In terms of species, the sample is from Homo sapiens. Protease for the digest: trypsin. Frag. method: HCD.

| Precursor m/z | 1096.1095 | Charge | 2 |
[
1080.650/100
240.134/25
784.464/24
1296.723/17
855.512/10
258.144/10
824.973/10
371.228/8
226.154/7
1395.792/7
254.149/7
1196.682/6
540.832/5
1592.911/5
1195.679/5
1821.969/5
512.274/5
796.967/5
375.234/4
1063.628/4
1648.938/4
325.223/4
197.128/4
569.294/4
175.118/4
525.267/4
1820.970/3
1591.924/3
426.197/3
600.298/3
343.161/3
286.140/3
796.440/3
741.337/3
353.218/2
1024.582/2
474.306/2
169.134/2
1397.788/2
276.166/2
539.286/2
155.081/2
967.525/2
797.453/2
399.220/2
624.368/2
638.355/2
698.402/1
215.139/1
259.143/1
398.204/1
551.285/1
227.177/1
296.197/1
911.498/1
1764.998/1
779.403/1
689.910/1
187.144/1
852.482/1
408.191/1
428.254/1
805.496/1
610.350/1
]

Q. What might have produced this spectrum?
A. (+43.01)-TLLGDGPVVTDPKAPNVVVTR
ID confidence: very strong, 99%

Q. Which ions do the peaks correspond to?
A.
m/z 175.12: y1 +R
m/z 276.17: y2 +T
m/z 375.23: y3 +V
m/z 474.31: y4 +V
m/z 784.46: y7 +PNV
m/z 855.51: y8 +A
m/z 1080.65: y10 +PK
m/z 540.83: y10++
m/z 1195.68: y11 +D
m/z 1296.72: y12 +T
m/z 1395.79: y13 +V
m/z 698.40: y13++
m/z 1591.92: y15 +PV
m/z 1648.94: y16 +G
m/z 824.97: y16++
m/z 1820.97: y18 +GD
m/z 258.14: b2 +(+43.01)-TL
m/z 371.23: b3 +L
m/z 428.25: b4 +G
m/z 600.30: b6 +DG
m/z 259.14: y2-NH3
m/z 1063.63: y10-NH3
m/z 240.13: b2-H2O
m/z 353.22: b3-H2O
m/z 525.27: b5-H2O
m/z 155.08: internal-GP
m/z 169.13: internal-PV-CO
m/z 197.13: internal-PV
m/z 226.15: internal-PK
m/z 227.18: internal-LL
m/z 254.15: internal-GPV
m/z 286.14: internal-LGD
m/z 296.20: internal-PVV
m/z 343.16: internal-LGDG
m/z 399.22: internal-LLGD
m/z 512.27: internal-PVVTD
m/z 1196.68: y11 iso1
m/z 1821.97: y18 iso1

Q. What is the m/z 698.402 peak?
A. The annotation at m/z 698.402 is y13++, which stands for the last 13 residues (VTDPKAPNVVVTR), charge 2+.

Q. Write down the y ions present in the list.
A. y1, y2, y3, y4, y7, y8, y10, y11, y12, y13, y15, y16 and y18.